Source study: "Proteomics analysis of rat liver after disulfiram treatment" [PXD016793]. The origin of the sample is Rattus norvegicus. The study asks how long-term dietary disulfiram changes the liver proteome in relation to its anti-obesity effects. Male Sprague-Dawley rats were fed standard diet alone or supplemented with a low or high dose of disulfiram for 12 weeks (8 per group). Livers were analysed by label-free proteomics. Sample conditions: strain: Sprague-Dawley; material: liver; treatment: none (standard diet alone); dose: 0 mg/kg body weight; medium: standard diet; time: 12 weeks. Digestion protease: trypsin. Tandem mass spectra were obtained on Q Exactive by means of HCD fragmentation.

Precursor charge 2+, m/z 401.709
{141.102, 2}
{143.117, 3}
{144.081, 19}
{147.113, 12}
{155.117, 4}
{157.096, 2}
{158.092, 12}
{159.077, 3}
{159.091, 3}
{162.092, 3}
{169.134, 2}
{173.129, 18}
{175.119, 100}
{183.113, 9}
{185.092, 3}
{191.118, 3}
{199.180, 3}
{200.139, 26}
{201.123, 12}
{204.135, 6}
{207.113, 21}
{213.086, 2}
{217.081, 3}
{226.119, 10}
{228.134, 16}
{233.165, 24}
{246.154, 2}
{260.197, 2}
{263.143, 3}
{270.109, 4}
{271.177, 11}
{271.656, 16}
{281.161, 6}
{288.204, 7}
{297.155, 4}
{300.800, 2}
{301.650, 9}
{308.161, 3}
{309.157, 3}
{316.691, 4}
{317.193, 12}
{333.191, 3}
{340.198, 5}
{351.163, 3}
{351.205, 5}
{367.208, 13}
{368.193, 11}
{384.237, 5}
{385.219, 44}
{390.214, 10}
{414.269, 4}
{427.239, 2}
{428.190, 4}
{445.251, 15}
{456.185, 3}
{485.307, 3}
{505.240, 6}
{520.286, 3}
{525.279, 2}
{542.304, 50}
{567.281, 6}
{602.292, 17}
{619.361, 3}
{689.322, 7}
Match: LSPN[Deamidated]GWK (confident, 99%)
Modified residues: deamidation on N4
Molecular formula: C37H55N9O11
Theoretical neutral mass: 801.4021 Da
Protein match: 2,4-dienoyl-CoA reductase [(3E)-enoyl-CoA-producing], mitochondrial (Decr1, Q64591)
Protein's organism: Rattus norvegicus
Stretches of unproven order: none
Assignments:
- 147.113: y1
- 333.191: y2
- 390.214: y3
- 505.240: y4
- 602.292: y5
- 301.650: y5++
- 689.322: y6
- 201.123: b2
- 183.113: b2-H2O
- 173.129: a2
- 159.091: imm W